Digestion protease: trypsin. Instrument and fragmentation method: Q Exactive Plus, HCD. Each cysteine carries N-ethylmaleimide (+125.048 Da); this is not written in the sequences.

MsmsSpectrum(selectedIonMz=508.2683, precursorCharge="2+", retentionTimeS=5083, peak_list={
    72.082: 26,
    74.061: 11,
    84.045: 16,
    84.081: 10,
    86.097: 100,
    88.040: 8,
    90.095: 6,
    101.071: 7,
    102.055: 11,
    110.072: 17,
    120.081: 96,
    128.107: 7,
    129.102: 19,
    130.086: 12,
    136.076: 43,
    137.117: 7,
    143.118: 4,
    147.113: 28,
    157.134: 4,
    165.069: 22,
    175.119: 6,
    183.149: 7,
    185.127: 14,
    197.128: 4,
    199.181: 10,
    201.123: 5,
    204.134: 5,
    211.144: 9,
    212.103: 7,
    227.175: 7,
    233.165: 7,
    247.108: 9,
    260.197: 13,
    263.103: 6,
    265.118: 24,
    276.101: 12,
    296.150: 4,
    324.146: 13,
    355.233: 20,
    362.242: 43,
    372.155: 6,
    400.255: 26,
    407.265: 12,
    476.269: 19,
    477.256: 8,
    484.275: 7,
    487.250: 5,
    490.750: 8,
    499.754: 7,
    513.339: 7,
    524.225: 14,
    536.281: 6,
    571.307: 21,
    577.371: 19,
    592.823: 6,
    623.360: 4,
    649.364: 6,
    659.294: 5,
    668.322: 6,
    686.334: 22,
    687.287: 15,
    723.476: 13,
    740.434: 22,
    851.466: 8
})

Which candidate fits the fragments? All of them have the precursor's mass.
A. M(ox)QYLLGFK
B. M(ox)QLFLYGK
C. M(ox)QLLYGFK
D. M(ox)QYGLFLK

M(ox)QYGLFLK (D). Tally of matched b and y ions: 4 for A, 4 for B, 3 for C and 6 for D.

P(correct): 99%
Interpreted peaks: Imm-Q-17 at 84.045, Imm-K-17 at 84.081, Imm-L/I at 86.097, Imm-Q at 101.071, Imm-F at 120.081, y1-18 at 129.102, y1-17 at 130.086, Imm-Y at 136.076, y1 at 147.113, b2-64 at 212.103, y2 at 260.197, b2 at 276.101, y3 at 407.265, parent-64(2+) at 476.269, parent-17(2+) at 499.754, y5 at 577.371, y6 at 740.434, y7-17 at 851.466